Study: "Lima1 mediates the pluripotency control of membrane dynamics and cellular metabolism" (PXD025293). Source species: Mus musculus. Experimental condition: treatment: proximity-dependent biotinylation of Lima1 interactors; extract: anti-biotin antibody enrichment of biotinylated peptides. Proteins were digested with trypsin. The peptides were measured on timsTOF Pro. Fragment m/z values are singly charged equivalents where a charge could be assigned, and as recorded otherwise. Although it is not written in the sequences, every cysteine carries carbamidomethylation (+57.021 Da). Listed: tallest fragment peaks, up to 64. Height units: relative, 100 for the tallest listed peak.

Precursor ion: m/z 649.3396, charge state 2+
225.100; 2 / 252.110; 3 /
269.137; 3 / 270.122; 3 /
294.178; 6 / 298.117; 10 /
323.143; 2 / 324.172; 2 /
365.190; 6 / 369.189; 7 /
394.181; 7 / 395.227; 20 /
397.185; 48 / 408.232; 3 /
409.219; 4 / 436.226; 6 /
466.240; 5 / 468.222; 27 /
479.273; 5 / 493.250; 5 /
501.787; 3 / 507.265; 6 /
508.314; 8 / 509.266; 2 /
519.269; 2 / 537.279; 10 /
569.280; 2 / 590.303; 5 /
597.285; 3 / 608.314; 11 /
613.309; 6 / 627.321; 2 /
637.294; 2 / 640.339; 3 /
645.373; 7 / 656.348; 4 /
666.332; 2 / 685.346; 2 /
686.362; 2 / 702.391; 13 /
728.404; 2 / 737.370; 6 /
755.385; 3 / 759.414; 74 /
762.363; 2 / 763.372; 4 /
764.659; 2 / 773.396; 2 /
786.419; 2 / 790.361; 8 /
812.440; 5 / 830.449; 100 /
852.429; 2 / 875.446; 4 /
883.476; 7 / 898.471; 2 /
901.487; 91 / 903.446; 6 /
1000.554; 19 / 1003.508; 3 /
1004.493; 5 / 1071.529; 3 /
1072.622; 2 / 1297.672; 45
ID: [-17.0265]-QWVAAGGHITFK (confident)
Chemical formula: C62H88N16O15; Theoretical neutral mass: 1296.6615 Da; Intensity explained: 79%; Backbone bonds with an ion: 9 of 11; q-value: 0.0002; Measured neutral mass: 1296.665 Da
Annotated peaks: [(252.110, "int. GGH"), (270.122, "a2"), (294.178, "y2"), (298.117, "b2"), (323.143, "int. AGGH"), (365.190, "int. GGHI"), (369.189, "a3"), (395.227, "y3"), (397.185, "b3"), (409.219, "int. GHIT"), (468.222, "b4"), (508.314, "y4"), (645.373, "y5"), (702.391, "y6"), (759.414, "y7"), (762.363, "a8"), (790.361, "b8"), (812.440, "y8-H2O"), (830.449, "y8"), (875.446, "a9"), (883.476, "y9-H2O"), (901.487, "y9"), (903.446, "b9"), (1000.554, "y10"), (1004.493, "b10"), (1297.672, "precursor")]